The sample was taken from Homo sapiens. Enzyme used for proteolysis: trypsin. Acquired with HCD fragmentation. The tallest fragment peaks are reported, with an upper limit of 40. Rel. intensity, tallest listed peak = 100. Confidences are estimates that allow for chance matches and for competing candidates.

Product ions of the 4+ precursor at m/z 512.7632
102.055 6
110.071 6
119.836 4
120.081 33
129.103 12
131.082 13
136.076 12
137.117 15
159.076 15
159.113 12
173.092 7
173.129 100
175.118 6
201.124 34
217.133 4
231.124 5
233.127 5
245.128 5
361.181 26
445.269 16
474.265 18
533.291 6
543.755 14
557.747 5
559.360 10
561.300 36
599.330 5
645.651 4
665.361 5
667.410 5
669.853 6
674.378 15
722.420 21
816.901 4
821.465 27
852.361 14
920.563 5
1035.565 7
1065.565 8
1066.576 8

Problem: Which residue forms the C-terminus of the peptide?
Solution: That is arginine (R).

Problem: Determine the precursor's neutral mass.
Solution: Result 2047.024 Da; calc: (m/z − 1.00728) × 4.

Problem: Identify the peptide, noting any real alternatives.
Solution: ISAEDAMKHPFFLSLGER
Estimated probability: 99%
Could also be: n/a

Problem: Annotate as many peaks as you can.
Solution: 102.055: immonium E, 110.071: immonium H, 120.081: immonium F, 131.082: internal-SA-CO, 159.076: internal-SA, 173.129: a2, 175.118: y1, 201.124: b2, 217.133: internal-PF-CO, 245.128: internal-PF, 361.181: y3, 474.265: y4, 533.291: y9++, 561.300: y5, 645.651: y17+++, 674.378: y6, 821.465: y7, 1065.565: y9, 1066.576: y9 13C

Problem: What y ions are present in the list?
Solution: y1, y3, y4, y5, y6, y7, y9 and y17.

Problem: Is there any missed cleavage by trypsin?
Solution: The enzyme failed to cut after K8, giving a count of 1.

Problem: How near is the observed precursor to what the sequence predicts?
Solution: Calculated m/z 512.7622 implies an error of +1.9 ppm.

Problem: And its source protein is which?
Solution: Cyclin-dependent kinase 16 (CDK16, Q00536), residues 435 to 452.